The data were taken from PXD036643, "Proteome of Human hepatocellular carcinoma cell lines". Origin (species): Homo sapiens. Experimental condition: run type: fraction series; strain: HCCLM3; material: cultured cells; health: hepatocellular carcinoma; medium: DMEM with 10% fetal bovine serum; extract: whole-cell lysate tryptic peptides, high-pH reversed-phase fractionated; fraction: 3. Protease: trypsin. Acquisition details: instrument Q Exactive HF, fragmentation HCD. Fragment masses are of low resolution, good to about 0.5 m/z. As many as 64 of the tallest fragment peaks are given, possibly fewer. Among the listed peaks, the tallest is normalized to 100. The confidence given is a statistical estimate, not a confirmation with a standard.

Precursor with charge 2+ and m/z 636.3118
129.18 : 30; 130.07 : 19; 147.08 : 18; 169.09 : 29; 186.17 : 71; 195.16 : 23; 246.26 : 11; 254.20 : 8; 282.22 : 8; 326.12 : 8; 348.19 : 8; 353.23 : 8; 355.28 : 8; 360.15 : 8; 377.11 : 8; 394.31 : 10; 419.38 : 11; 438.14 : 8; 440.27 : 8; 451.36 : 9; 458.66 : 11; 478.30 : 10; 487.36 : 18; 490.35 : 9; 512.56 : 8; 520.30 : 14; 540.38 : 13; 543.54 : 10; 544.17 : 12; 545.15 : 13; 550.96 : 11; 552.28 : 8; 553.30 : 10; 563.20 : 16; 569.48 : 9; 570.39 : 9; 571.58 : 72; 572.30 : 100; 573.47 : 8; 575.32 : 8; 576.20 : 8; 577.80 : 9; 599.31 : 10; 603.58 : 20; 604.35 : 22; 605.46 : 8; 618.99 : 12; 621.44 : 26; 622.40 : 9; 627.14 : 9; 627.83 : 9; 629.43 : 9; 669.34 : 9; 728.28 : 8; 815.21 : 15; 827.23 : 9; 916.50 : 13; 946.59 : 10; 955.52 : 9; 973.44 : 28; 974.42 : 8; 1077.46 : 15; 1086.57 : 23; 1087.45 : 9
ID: GQLGTGHTC(+57.02)NVK (firm, 99%)
Mods: carbamidomethylation on C9
Elemental formula: C51H86N18O18S
Monoisotopic mass: 1270.6088 Da
Precursor error: +0.2 ppm
Intensity explained: 37%
Bonds covered: 8 of 11
Protein: Probable E3 ubiquitin-protein ligase HERC3 (HERC3, Q15034)
Location: 325-336
Order not fixed by the main ion series: G1-Q2, T5-H7
Peak identities:
186.17  b2
129.18  y1-H2O
169.09  b2-NH3
973.44  y9
621.44  y5
1086.57  y10
604.35  y5-NH3
147.08  y1
487.36  y9++
520.30  y4
916.50  y8
246.26  y2
622.40  y5 isotope
1087.45  y10 isotope
955.52  y9-H2O
974.42  y9 isotope
282.22  b3-NH3
440.27  b5-NH3
360.15  y3
605.46  y5-NH3 isotope